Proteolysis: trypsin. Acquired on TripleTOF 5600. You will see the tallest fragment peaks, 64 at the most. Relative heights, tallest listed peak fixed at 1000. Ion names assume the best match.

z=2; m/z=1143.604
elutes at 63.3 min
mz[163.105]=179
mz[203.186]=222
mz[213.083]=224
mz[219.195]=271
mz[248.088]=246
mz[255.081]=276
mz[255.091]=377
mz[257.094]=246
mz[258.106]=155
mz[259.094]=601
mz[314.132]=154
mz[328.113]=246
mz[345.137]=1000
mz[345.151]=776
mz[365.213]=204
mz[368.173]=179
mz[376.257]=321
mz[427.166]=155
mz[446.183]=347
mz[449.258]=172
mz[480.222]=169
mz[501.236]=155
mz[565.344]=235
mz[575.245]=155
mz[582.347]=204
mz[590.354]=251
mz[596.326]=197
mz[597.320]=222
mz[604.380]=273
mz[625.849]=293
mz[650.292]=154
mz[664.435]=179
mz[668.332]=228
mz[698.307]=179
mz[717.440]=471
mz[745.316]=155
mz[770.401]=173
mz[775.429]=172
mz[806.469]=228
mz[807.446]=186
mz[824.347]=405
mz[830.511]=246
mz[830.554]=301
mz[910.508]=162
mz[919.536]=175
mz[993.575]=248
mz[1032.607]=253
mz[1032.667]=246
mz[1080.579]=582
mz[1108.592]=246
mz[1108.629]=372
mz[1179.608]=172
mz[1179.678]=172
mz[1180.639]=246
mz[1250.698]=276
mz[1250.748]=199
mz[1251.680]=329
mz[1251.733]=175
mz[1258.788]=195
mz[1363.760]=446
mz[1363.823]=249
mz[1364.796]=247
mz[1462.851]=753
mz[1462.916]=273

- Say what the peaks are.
  248.09 -> y2, 345.14 -> y3, 446.18 -> y4, 824.35 -> y8, 376.26 -> b1, 717.44 -> b4, 993.58 -> b6, 1108.63 -> b7, 1179.68 -> b8, 1250.70 -> b9, 1363.76 -> b10, 1462.85 -> b11, 328.11 -> y3-NH3, 575.25 -> y5-H2O

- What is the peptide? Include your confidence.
  1. [iTRAQ8plex]-AIDLLYDAALVSSGFTPDN 0.99

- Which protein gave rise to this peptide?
  Uncharacterized protein (Ahy_B07g088881, A0A444YFP3), residues 717 to 735; the same sequence is also encoded elsewhere (other genes: 3).

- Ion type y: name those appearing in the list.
  y2, y3, y4 and y8.

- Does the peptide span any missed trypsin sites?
  None present.

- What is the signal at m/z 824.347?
  m/z 824.347 is labelled y8, which refers to the last 8 residues (SSGFTPDN), charge 1+.